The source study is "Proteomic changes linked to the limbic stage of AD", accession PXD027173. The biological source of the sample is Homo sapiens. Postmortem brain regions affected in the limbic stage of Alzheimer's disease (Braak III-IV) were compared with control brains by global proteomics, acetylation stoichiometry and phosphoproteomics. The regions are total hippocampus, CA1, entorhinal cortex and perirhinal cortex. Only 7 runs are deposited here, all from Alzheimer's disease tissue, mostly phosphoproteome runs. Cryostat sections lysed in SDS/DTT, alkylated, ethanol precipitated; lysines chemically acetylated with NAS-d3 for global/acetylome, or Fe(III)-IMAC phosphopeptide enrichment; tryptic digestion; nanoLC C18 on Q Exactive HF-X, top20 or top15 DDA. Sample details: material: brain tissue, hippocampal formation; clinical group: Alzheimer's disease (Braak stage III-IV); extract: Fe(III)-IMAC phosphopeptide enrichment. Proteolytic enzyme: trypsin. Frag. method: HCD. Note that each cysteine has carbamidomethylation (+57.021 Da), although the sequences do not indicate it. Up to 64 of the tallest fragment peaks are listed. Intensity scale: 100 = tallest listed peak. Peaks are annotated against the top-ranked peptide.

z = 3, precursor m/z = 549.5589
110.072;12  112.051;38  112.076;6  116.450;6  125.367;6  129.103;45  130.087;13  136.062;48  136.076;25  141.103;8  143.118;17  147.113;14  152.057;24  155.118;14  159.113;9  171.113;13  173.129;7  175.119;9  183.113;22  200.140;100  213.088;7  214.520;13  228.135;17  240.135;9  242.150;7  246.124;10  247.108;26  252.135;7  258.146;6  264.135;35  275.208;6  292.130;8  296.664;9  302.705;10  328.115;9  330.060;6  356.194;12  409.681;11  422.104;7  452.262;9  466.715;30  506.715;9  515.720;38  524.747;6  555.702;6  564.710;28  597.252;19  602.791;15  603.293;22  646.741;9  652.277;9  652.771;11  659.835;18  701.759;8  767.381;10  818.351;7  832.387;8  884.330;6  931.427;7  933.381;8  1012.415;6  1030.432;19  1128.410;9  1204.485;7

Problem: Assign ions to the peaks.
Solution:
y1-H2O: 129.103
y1-NH3: 130.087
Y immonium: 136.076
y1: 147.113
a2: 200.140
b2: 228.135
y2: 275.208
int(PDD): 328.115
b3: 356.194
y7-H3PO4(2+): 409.681
y9-H3PO4(2+): 515.720
y9-H2O(2+): 555.702
y9(2+): 564.710
y10-H3PO4(2+): 597.252
y11-NH3(2+): 701.759
y7-H3PO4: 818.351
y8-H3PO4: 933.381
y9-H3PO4: 1030.432

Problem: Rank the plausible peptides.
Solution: NLQYPDDS[+79.9663]DDEKK
Reliability: confident

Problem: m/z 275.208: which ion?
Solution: What appears at m/z 275.208 is y2, namely the last 2 residues (KK), charge 1+.

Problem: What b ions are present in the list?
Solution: b2 and b3.

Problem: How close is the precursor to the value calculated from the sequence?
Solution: The calculated m/z equals 549.5576; accordingly, the error equals +2.4 ppm.